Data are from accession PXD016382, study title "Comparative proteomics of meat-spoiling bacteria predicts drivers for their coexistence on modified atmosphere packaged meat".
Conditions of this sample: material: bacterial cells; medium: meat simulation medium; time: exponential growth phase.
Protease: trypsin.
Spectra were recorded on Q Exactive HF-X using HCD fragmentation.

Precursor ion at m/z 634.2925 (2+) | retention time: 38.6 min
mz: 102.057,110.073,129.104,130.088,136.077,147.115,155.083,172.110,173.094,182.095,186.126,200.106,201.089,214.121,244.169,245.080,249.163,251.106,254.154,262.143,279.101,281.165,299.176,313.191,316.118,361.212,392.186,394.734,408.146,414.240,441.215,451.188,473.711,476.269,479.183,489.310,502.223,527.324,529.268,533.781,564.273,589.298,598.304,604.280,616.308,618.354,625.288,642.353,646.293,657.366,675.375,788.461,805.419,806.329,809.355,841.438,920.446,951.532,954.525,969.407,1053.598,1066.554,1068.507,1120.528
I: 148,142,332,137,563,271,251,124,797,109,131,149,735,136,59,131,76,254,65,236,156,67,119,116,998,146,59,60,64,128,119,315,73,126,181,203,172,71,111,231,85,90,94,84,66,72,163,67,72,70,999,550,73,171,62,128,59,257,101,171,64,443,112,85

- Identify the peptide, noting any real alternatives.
  QAVYSDYHGID, probability 99%

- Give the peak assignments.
  imm. Y	136.077
b9-H2O²⁺	502.223
y8	969.407
precursor-H2O²⁺	625.288
b2	200.106
imm. H	110.073
a2	172.110
y4	441.215
b3	299.176
b2-H2O	182.095
y5	604.280
b8-H2O²⁺	473.711
b6-H2O	646.293
b3-H2O	281.165
b7-H2O	809.355

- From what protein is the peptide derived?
  Ribosomal RNA small subunit methyltransferase I (rsmI, A0AB35G1K7, Leuconostoc gelidum), residues 281 to 291 (not unique: other genes encoding it, 1).

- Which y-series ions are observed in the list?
  y4, y5 and y8.

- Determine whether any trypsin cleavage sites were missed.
  No missed cleavages.